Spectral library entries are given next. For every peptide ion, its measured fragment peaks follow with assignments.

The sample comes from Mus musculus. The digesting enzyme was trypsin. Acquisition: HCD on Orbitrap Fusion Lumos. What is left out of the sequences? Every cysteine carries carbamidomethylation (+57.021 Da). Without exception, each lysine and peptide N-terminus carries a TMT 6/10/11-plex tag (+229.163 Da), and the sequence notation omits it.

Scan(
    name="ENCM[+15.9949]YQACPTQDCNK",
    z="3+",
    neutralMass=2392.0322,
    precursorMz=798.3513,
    peak_list=[
    (133.043,29,"immonium C(cam)"),
    (136.075,56,"immonium Y"),
    (171.113,22),
    (178.198,32),
    (178.205,100),
    (198.076,21),
    (230.170,83,"cleaved tag"),
    (292.129,22,"int(YQ)"),
    (317.146,19),
    (345.160,25),
    (376.276,53,"y1"),
    (442.193,22,"int(PTQD)"),
    (473.256,17,"b2"),
    (490.319,42,"y2"),
    (542.278,27),
    (591.366,36),
    (633.286,62,"b3"),
    (650.350,70,"y3"),
    (688.327,16),
    (716.324,34,"b4-64"),
    (765.376,92,"y4"),
    (780.322,99,"b4"),
    (851.390,21),
    (876.410,34,"y5-17"),
    (879.390,19,"b5-64"),
    (893.435,33,"y5"),
    (943.383,26,"b5"),
    (944.389,28,"b5 M+1"),
    (979.446,17),
    (994.481,25,"y6"),
    (1007.443,40,"b6-64"),
    (1034.491,20),
    (1043.440,16),
    (1071.444,21,"b6"),
    (1072.443,26,"b6 M+1"),
    (1074.515,18,"y7-17"),
    (1078.483,26,"b7-64"),
    (1091.535,96,"y7"),
    (1142.482,24,"b7"),
    (1211.522,21)
]
)
Probability correct: 0.99

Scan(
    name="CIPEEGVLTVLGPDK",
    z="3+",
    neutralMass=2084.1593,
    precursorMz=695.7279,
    peak_list=[
    (120.081,9),
    (136.075,6),
    (173.128,4,"int(TV-28)"),
    (178.202,22),
    (197.128,9,"int(LT-18)"),
    (201.123,4,"int(TV)"),
    (215.139,5,"int(LT)"),
    (227.102,5,"int(PE)"),
    (230.170,29,"cleaved tag"),
    (294.681,11,"y3(2+)"),
    (296.197,8),
    (356.145,7,"int(PEE)"),
    (376.276,60,"y1"),
    (390.201,18,"b1"),
    (413.167,8,"int(PEEG)"),
    (429.715,6),
    (458.226,15),
    (475.290,9,"a2"),
    (491.303,14,"y2"),
    (503.240,5),
    (503.285,56,"b2"),
    (588.356,48,"y3"),
    (602.371,4),
    (615.327,5),
    (645.377,77,"y4"),
    (729.381,23,"b4"),
    (758.461,33,"y5"),
    (857.528,4,"y6"),
    (858.423,19,"b5"),
    (897.432,4,"b6-18"),
    (915.444,100,"b6"),
    (958.574,5,"y7"),
    (986.517,11,"a7"),
    (996.502,4,"b7-18"),
    (997.505,5),
    (1014.512,50,"b7"),
    (1127.598,6,"b8"),
    (1210.633,14,"b9-18"),
    (1211.636,20),
    (1229.647,4)
]
)
Probability correct: 0.99

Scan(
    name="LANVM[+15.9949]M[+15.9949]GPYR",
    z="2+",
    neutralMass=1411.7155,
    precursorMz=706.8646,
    peak_list=[
    (175.119,6,"y1"),
    (178.201,6),
    (221.104,3),
    (230.170,17,"cleaved tag"),
    (315.260,5,"a1"),
    (343.254,9,"b1"),
    (376.276,4),
    (414.292,5,"b2"),
    (418.209,4,"y3-17"),
    (433.220,6),
    (475.230,3,"y4-17"),
    (492.257,6,"y4"),
    (500.340,4,"a3"),
    (528.334,9,"b3"),
    (599.408,15,"a4"),
    (621.846,3),
    (622.851,4),
    (627.403,8,"b4"),
    (629.859,13),
    (634.353,3),
    (642.867,100),
    (653.843,3),
    (658.331,3),
    (667.354,8),
    (674.866,25,"precursor-64(2+)"),
    (684.321,3),
    (710.440,5,"b5-64"),
    (739.466,5),
    (793.476,3),
    (847.383,4),
    (850.497,6),
    (871.441,4),
    (914.496,3,"b7-64"),
    (942.478,12),
    (1006.475,3,"y9-64"),
    (1055.561,6),
    (1126.598,12),
    (1129.607,12),
    (1130.605,13),
    (1190.597,3)
]
)
Probability correct: 0.99

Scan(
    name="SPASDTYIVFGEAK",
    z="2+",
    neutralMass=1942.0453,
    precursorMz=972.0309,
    peak_list=[
    (173.150,10),
    (186.153,7),
    (230.170,100,"cleaved tag"),
    (289.208,34,"a1"),
    (317.203,60,"b1"),
    (371.156,13,"int(PASD)"),
    (376.276,35,"y1"),
    (447.313,39,"y2"),
    (457.298,8,"a3"),
    (485.293,14,"b3"),
    (572.325,9,"b4"),
    (576.356,9,"y3"),
    (633.378,41,"y4"),
    (635.268,11,"int(PASDTY)"),
    (687.352,51,"b5"),
    (748.352,8),
    (780.446,54,"y5"),
    (788.400,24,"b6"),
    (879.515,40,"y6"),
    (923.468,16,"a7"),
    (933.452,8,"b7-18"),
    (951.463,46,"b7"),
    (963.527,13,"precursor-17(2+)"),
    (992.598,17,"y7"),
    (993.602,18,"y7 M+1"),
    (1037.555,8),
    (1064.547,33,"b8"),
    (1065.550,37,"b8 M+1"),
    (1156.665,13),
    (1163.616,20,"b9"),
    (1164.619,26,"b9 M+1"),
    (1256.711,10,"y9"),
    (1257.714,21),
    (1311.688,10),
    (1372.740,8),
    (1459.770,7),
    (1497.751,13),
    (1627.862,29),
    (1786.930,11),
    (1788.941,17)
]
)
Probability correct: 0.99